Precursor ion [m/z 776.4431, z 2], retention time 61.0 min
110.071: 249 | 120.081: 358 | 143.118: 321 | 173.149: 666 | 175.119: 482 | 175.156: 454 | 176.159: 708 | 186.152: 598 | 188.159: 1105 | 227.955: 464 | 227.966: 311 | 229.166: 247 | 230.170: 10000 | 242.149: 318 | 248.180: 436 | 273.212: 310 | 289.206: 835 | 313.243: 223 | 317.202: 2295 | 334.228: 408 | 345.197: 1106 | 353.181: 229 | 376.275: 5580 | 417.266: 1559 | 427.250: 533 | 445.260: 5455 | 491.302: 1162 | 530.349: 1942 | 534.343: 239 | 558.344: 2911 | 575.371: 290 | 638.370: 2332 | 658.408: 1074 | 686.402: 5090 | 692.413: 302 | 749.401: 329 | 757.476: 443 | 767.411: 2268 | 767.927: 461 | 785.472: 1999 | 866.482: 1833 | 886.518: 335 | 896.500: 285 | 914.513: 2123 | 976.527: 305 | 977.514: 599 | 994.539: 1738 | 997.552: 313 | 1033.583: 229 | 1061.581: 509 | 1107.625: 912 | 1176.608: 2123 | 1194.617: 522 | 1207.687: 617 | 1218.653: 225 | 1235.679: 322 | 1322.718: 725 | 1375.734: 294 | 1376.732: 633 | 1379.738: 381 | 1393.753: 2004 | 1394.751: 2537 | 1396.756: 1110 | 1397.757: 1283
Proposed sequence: [+229.1629]-SQIQVEFDK[+229.1629], 0.99
Molecular formula: C64[13C]8H116N14[15N]2O21; Bond coverage: 8 of 8
Ion assignments: 230.170 whole tag; 376.275 y1; 445.260 b2; 686.402 b4; 558.344 b3; 638.370 y3; 317.202 b1; 767.411 y4; 914.513 b6; 1176.608 b8; 785.472 b5; 530.349 a3; 866.482 y5; 994.539 y6; 417.266 a2; 491.302 y2; 658.408 a4; 1107.625 y7; 289.206 a1; 977.514 y6-NH3; 427.250 b2-H2O; 1061.581 b7; 767.927 parent-NH3++; 757.476 a5; 120.081 imm F; 886.518 a6; 749.401 y4-H2O; 1235.679 y8; 242.149 internal QI; 976.527 y6-H2O; 896.500 b6-H2O; 1033.583 a7; 1218.653 y8-NH3

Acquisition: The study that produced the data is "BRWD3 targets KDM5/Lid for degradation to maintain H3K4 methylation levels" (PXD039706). In terms of species, the sample is from Drosophila melanogaster. Recorded for this sample: material: embryos; time: 18-24 h after egg laying; extract: anti-HA immunoprecipitation; mixed conditions: BRWD3-HA IP and Oregon-R control IP, 3 replicates each. Enzymatic digestion was performed using trypsin. For these measurements the instrument was Orbitrap Fusion and fragmentation was done by HCD.